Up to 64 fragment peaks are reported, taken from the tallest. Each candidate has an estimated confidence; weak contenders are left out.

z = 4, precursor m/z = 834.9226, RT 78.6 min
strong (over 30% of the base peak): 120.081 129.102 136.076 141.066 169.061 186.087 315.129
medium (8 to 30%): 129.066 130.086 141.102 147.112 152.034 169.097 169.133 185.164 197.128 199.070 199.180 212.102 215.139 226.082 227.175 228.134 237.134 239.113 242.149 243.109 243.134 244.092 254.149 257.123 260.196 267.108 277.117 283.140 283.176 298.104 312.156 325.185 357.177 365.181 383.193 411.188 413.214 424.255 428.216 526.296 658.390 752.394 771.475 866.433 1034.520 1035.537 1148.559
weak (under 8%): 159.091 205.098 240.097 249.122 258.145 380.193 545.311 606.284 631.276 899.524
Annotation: 147.112 y1 +K; 413.214 y3 +HE; 526.296 y4 +I; 752.394 y6 +PE; 866.433 y7 +N; 1034.520 y9 +PA; 1148.559 y10 +N; 186.087 b2 +AN; 315.129 b3 +E; 428.216 b4 +I; 129.102 y1-H2O; 130.086 y1-NH3; 258.145 y2-H2O; 169.061 b2-NH3; 298.104 b3-NH3; 411.188 b4-NH3; 141.102 int PA-CO; 169.097 int PA; 199.180 int IL-CO; 212.102 int NP; 215.139 int EI-CO; 226.082 int NE-H2O; 227.175 int IL; 239.113 int HE-CO; 242.149 int LQ; 243.134 int EI; 244.092 int NE; 249.122 int FE-CO; 257.123 int QQ; 267.108 int HE; 277.117 int FE; 283.140 int NPA; 283.176 int PGK; 357.177 int NEI; 380.193 int EIH; 606.284 int PEIHE; 658.390 int PGKYVL; 120.081 immonium F; 136.076 immonium Y
Proposed peptide: ANEILESEPGKYVLLQQFENPANPEIHEK (fairly high)
Chemical formula: C149H230N38O49; Theoretical neutral mass: 3335.6674 Da; Mass error: -1.8 ppm; Matched intensity: 74%; Bond coverage: 10 of 28; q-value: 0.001; Order not shown by the fragments: A1-N2, L5-E19, P21-A22, P24-E25, H27-E28

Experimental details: Organisms in this study: Aeromonas bestiarum and Aeromonas rivuli. Two Aeromonas strains found in drinking water distribution systems were grown in biological triplicate shake flasks on M9 minimal medium with either glucose or amorphous chitin as the sole carbon (and, for chitin, nitrogen) source. Cell pellets and culture supernatants (secretome) were harvested at the growth plateau and analysed by label-free quantitative shotgun proteomics. The aim was to find the enzymes, transporters and pathways used to degrade and use chitin. Cell pellets were lysed with beads and sonication; proteins from cells or supernatant were TCA precipitated, reduced, alkylated and trypsin digested, then HLB desalted. NanoLC C18 with a 240 min gradient on a Q Exactive Plus, DDA top10 HCD, duplicate injections. The digest was prepared with trypsin. These are HCD spectra.